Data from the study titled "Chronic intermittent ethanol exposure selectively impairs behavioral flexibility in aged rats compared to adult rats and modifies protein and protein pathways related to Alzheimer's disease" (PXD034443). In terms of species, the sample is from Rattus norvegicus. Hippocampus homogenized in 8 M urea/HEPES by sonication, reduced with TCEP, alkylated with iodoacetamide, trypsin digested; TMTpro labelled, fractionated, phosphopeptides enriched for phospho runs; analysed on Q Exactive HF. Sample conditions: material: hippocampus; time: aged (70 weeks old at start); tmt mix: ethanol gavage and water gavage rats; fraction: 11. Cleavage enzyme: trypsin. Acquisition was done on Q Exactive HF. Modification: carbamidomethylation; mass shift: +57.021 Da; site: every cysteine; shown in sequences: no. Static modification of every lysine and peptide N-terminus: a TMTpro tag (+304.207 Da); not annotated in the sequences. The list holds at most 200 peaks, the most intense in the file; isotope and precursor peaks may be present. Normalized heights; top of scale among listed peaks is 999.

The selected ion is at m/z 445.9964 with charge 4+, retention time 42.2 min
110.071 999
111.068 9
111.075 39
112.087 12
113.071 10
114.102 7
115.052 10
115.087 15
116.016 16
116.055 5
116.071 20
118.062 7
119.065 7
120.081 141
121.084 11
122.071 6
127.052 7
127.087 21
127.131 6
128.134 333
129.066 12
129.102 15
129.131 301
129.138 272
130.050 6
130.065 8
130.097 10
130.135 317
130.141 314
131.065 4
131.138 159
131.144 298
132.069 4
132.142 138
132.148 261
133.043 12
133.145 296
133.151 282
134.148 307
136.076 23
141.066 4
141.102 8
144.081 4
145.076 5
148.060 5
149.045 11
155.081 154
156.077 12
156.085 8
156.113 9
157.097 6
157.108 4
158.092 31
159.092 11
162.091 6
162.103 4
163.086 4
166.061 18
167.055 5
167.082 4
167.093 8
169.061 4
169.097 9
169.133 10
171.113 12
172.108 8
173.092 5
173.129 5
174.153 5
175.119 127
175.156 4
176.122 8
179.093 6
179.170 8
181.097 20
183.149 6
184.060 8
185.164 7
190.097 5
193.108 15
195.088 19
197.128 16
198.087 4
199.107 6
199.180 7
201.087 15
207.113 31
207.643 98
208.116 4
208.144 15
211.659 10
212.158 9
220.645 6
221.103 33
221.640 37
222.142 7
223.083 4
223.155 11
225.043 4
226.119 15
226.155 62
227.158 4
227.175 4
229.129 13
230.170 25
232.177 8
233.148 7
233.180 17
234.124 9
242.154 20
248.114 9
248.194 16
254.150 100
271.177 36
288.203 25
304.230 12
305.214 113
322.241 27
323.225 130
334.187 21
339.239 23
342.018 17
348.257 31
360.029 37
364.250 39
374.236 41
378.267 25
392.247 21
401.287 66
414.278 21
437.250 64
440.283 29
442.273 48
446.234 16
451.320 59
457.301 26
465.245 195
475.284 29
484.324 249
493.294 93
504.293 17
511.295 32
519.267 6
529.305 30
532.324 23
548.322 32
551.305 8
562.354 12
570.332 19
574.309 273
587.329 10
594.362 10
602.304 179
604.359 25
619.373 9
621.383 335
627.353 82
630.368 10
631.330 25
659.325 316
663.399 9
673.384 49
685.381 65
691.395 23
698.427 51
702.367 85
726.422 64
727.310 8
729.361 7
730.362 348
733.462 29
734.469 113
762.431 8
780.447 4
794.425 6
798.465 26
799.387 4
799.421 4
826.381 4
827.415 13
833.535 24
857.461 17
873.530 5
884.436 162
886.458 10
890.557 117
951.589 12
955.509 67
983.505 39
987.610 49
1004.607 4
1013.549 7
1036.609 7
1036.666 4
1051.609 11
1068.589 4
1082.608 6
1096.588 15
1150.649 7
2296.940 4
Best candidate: CHGAPGVIHM(ox)LLR 98%
Modifications: oxidation on M10; Elemental formula: C71[13C]7H130N22[15N]2O19S2; Calculated monoisotopic mass: 1779.9561 Da; Precursor mass error: +0.2 ppm; Backbone bonds with an ion: 12 of 12; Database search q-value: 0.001; Neutral mass: 1779.956 Da
Interpreted peaks: 110.071 -> immonium H, 111.075 -> immonium H M+1, 112.087 -> immonium R-17, 127.087 -> internal PG-28, 127.131 -> reporter, 128.134 -> reporter, 129.066 -> internal GA, 129.102 -> internal GV-28, 129.131 -> reporter, 129.138 -> reporter, 130.135 -> reporter, 130.141 -> reporter, 131.138 -> reporter, 131.144 -> reporter, 132.142 -> reporter, 132.148 -> reporter, 133.043 -> immonium C(cam), 133.145 -> reporter, 133.151 -> reporter, 134.148 -> reporter, 141.102 -> internal AP-28, 155.081 -> internal PG, 156.085 -> internal PG M+1, 157.097 -> internal GV, 157.108 -> y1-18, 158.092 -> y1-17, 167.093 -> internal HG-28, 169.097 -> internal AP, 175.119 -> y1, 176.122 -> y1 M+1, 195.088 -> internal HG, 199.180 -> internal LL-28, 226.119 -> internal GAP, 227.175 -> internal LL, 229.129 -> y5^3, 254.150 -> internal PGV, 271.177 -> y2-17, 288.203 -> y2, 305.214 -> cleaved tag, 401.287 -> y3, 437.250 -> a1, 465.245 -> b1, 484.324 -> y4-64, 504.293 -> internal PGVIH, 548.322 -> y4, 574.309 -> a2, 602.304 -> b2, 621.383 -> y5-64, 631.330 -> a3, 659.325 -> b3, 685.381 -> y5, 702.367 -> a4, 730.362 -> b4, 734.469 -> y6-64, 798.465 -> y6, 799.421 -> a5, 827.415 -> b5, 833.535 -> y7-64, 884.436 -> b6, 890.557 -> y8-64, 955.509 -> a7, 983.505 -> b7, 987.610 -> y9-64, 1051.609 -> y9, 1068.589 -> a8, 1096.588 -> b8